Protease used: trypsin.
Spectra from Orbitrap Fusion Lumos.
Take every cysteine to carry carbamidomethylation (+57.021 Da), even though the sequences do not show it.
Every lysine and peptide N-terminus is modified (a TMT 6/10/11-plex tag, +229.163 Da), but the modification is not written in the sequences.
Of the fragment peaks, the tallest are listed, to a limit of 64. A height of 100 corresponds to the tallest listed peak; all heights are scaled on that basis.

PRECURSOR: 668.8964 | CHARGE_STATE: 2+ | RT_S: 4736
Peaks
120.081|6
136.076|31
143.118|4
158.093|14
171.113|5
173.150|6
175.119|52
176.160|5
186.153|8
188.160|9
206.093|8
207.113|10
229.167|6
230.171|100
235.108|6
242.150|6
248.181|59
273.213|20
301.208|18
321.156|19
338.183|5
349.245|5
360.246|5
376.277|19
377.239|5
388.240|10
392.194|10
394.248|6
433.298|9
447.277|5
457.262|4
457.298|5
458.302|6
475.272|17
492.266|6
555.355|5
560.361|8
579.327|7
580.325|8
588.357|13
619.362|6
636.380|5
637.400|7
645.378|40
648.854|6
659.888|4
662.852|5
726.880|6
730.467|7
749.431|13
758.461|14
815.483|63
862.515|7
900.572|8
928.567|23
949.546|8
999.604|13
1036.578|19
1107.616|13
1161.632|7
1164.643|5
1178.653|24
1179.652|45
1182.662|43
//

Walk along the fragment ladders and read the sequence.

With m/z 668.8964 and charge 2+, the precursor has a neutral mass of 1335.778 Da.

y series, C-terminal end first, starting from the mass of water plus a proton (19.018):
y1 175.119: +156.101 = R
y2 338.183: +163.064 = Y
y? 579.327: +241.144 = a gap that may be L/I + Q (this step gives no order)
y? 749.431: +170.104 = a gap that may be A + V, or G + L/I (this step gives no order)
y? 862.515: +113.084 = L/I
y? 949.546: +87.031 = S
y? 1036.578: +87.032 = S
End of the y ladder to MH+: 300.21 = A with the terminal +229.16

b fragments, read from the N-terminus, starting with one proton (1.007):
b1 301.208: +300.201 = A with the terminal +229.16
b2 388.240: +87.032 = S
b3 475.272: +87.032 = S
b4 588.357: +113.085 = L/I
b5 645.378: +57.021 = G
b6 758.461: +113.083 = L/I
b7 815.483: +57.022 = G
b8 928.567: +113.084 = L/I
b9 999.604: +71.037 = A
Difference between MH+ less water and the last b ion: 319.17 = a gap that may be R + Y (this step gives no order)

It matches ASSLGLGLAYR, which is 1335.771 Da by calculation. The masses do not tell L from I, so that choice is not read from the ladders.

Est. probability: 99%
Fragment annotation:
175.119 y1
338.183 y2
579.327 y5
749.431 y7
862.515 y8
949.546 y9
1036.578 y10
301.208 b1
388.240 b2
475.272 b3
588.357 b4
645.378 b5
758.461 b6
815.483 b7
928.567 b8
999.604 b9
158.093 y1-NH3
321.156 y2-NH3
392.194 y3-NH3
457.262 b3-H2O
273.213 a1
360.246 a2
447.277 a3
560.361 a4
730.467 a6
900.572 a8
659.888 prec-H2O++
143.118 internal LG-CO
171.113 internal LG
207.113 internal AY-CO
235.108 internal AY
242.150 internal GLA
136.076 immonium Y
230.171 intact tag